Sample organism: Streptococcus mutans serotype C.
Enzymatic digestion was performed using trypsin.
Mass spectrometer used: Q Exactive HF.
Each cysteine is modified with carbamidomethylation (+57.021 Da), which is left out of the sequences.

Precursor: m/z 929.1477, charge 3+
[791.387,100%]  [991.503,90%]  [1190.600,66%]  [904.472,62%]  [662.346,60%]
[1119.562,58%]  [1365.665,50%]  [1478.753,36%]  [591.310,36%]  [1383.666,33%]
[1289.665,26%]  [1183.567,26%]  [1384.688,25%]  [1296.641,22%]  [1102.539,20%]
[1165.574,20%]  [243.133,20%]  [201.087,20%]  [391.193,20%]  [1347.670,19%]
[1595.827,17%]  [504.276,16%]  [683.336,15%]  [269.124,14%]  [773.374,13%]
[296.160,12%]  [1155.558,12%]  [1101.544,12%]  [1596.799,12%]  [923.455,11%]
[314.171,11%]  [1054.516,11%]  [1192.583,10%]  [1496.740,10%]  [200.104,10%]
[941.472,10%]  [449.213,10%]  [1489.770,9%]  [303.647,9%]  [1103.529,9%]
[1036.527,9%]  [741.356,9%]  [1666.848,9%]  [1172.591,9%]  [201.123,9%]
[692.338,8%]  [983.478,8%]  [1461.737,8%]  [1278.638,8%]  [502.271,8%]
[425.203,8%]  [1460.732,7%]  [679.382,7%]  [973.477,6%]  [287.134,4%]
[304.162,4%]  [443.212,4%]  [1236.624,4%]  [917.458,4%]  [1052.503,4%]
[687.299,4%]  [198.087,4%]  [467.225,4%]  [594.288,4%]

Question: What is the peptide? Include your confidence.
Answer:
  EALEFDLVHELSIVAQSIEASLSER	0.99

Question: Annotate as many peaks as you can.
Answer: 200.104 = internal AQ | 201.087 = b2 | 201.123 = internal LS | 243.133 = internal LE | 287.134 = y2-NH3 | 296.160 = y5^2 | 304.162 = y2 | 314.171 = b3 | 391.193 = y3 | 425.203 = b4-H2O | 443.212 = b4 | 467.225 = internal HELS | 504.276 = y4 | 591.310 = y5 | 662.346 = y6 | 683.336 = b12-H2O^2 | 687.299 = b6-H2O | 692.338 = b12^2 | 773.374 = y7-H2O | 791.387 = y7 | 904.472 = y8 | 917.458 = b8 | 941.472 = b17^2 | 991.503 = y9 | 1054.516 = b9 | 1101.544 = y10-H2O | 1102.539 = y10-NH3 | 1119.562 = y10 | 1155.558 = a10 | 1172.591 = y11-H2O | 1183.567 = b10 | 1190.600 = y11 | 1236.624 = y22^2 | 1278.638 = b11-H2O | 1289.665 = y12 | 1296.641 = b11 | 1365.665 = b12-H2O | 1383.666 = b12 | 1478.753 = b13-H2O | 1489.770 = y14 | 1595.827 = b14 | 1666.848 = b15

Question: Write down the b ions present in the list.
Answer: b2, b3, b4, b8, b9, b10, b11, b12, b14, b15 and b17.

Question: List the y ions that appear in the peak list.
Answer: y2, y3, y4, y5, y6, y7, y8, y9, y10, y11, y12, y14 and y22.